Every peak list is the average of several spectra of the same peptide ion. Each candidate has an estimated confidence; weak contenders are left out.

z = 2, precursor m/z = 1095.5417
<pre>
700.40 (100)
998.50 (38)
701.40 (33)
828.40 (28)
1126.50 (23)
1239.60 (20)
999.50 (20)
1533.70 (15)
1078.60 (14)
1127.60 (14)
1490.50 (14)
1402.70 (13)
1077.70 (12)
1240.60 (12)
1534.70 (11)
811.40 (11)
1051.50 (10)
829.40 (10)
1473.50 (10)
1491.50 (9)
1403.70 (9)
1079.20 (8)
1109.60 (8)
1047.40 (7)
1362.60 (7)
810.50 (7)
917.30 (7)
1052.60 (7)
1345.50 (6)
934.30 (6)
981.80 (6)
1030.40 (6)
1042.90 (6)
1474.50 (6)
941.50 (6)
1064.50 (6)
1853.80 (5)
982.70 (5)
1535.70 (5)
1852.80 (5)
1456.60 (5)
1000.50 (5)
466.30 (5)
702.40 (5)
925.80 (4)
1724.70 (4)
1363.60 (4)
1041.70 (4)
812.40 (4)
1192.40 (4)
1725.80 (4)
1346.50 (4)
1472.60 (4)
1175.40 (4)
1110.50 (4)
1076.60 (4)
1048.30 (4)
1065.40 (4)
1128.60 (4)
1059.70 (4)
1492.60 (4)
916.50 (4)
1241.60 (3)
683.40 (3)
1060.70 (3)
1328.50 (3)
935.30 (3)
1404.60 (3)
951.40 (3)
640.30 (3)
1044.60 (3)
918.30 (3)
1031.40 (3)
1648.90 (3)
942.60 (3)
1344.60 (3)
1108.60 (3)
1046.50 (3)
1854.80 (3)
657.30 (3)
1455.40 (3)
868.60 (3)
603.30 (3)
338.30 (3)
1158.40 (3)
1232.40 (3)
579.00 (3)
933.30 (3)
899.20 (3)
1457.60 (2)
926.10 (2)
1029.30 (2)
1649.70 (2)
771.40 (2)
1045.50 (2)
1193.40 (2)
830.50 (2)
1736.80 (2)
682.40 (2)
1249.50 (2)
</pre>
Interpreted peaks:
- y3, 466.30
- y4, 603.30
- y5, 700.40
- y6, 828.40
- y7, 941.50
- y8, 998.50
- y9, 1126.50
- y10, 1239.60
- y11, 1402.70
- y12, 1533.70
- b6, 657.30
- b8, 951.40
- b9, 1064.50
- b11, 1249.50
- b12, 1362.60
- b13, 1490.50
- b15, 1724.70
- b16, 1852.80
- y6-NH3, 811.40
- b6-NH3, 640.30
- b7-NH3, 771.40
- b8-H2O, 933.30
- b8-NH3, 934.30
- b9-H2O, 1046.50
- b9-NH3, 1047.40
- b10-NH3, 1175.40
- b12-H2O, 1344.60
- b12-NH3, 1345.50
- b13-H2O, 1472.60
- y5 isotope, 701.40
- y6-NH3 isotope, 812.40
- y6 isotope, 829.40
- b8-NH3 isotope, 935.30
- y7 isotope, 942.60
- y8 isotope, 999.50
- b9-NH3 isotope, 1048.30
- b9 isotope, 1065.40
- y9 isotope, 1127.60
- y10 isotope, 1240.60
- b12-NH3 isotope, 1346.50
- b12 isotope, 1363.60
- y11 isotope, 1403.70
- b13 isotope, 1491.50
- y12 isotope, 1534.70
- b15 isotope, 1725.80
- b16 isotope, 1853.80
Suggested sequence: LNLNSDMYIQGLQPHQYR
Confidence: 0.99
Modified residues: none
Molecular formula: C96H148N28O29S

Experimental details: The sample is from Rattus norvegicus. Fragmentation | CID. MS2 resolution: low (0.5 m/z tolerance).